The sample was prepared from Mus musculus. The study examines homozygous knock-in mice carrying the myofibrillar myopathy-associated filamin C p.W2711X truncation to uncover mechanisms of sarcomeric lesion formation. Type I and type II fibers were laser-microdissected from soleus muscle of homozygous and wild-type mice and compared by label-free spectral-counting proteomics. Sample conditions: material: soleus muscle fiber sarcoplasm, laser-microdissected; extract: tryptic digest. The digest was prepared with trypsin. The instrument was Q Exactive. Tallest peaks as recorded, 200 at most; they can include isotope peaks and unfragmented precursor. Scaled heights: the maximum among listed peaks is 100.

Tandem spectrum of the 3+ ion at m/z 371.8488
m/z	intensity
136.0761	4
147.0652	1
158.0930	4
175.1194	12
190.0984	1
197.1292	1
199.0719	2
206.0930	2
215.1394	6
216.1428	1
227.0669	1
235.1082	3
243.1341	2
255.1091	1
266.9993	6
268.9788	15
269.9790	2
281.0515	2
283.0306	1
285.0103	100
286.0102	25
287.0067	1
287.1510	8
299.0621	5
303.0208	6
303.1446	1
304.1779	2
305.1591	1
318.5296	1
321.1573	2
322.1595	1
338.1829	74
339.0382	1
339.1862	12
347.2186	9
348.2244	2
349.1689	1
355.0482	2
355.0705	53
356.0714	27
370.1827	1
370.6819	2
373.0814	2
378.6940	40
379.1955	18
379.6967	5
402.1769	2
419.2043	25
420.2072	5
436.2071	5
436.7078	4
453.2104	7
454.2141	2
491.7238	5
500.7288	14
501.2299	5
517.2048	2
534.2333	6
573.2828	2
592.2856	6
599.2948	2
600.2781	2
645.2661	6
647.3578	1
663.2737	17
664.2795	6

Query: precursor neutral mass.
Taking the proton mass 1.00728 off the m/z and then multiplying by 3 gives 1112.525 Da.

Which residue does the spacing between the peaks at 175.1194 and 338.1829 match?
A gap of 163.0635 fits tyrosine (Y), residue mass 163.0633.

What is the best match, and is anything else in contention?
{"LEDFRDYR": 0.99}

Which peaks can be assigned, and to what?
136.0761 -> immonium Y | 158.0930 -> y1-NH3 | 175.1194 -> y1 | 215.1394 -> a2 | 216.1428 -> a2 iso1 | 243.1341 -> b2 | 305.1591 -> y4^2 | 321.1573 -> y2-NH3 | 338.1829 -> y2 | 339.1862 -> y2 iso1 | 370.1827 -> y5-NH3^2 | 378.6940 -> y5^2 | 379.1955 -> y5^2 iso1 | 379.6967 -> y5^2 iso2 | 419.2043 -> internal DFR | 420.2072 -> internal DFR iso1 | 436.2071 -> y6^2 | 436.7078 -> y6^2 iso1 | 453.2104 -> y3 | 454.2141 -> y3 iso1 | 491.7238 -> y7-H2O^2 | 500.7288 -> y7^2 | 501.2299 -> y7^2 iso1 | 534.2333 -> internal DFRD | 592.2856 -> y4-NH3